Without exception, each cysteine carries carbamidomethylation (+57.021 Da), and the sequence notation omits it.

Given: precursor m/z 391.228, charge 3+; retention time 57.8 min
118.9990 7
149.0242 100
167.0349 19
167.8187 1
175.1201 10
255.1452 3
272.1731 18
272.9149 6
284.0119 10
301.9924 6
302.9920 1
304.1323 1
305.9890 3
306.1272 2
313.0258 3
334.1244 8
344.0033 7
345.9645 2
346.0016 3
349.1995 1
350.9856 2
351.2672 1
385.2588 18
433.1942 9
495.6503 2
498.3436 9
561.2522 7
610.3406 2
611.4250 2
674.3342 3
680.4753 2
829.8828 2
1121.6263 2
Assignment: M(+15.99)WVQLLIPR (confident)
Calculated mass: 1170.6583 Da
Share of listed intensity explained: 34%
Backbone bonds with an ion: 7 of 8
Protein: Proteasome activator complex subunit 3 (PSME3, P61289)
Species: Homo sapiens
Measured neutral mass: 1170.662 Da
Order not shown by the fragments: M1-W2
Peak assignments:
y1	175.1201
y2-NH3	255.1452
y2	272.1731
a2	306.1272
b2	334.1244
y3	385.2588
b3	433.1942
y4	498.3436
b4	561.2522
b5-CH4SO	610.3406
y5	611.4250
b5	674.3342

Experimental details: Sample origin: Homo sapiens. Proteins were digested with trypsin. Precursors were fragmented using HCD.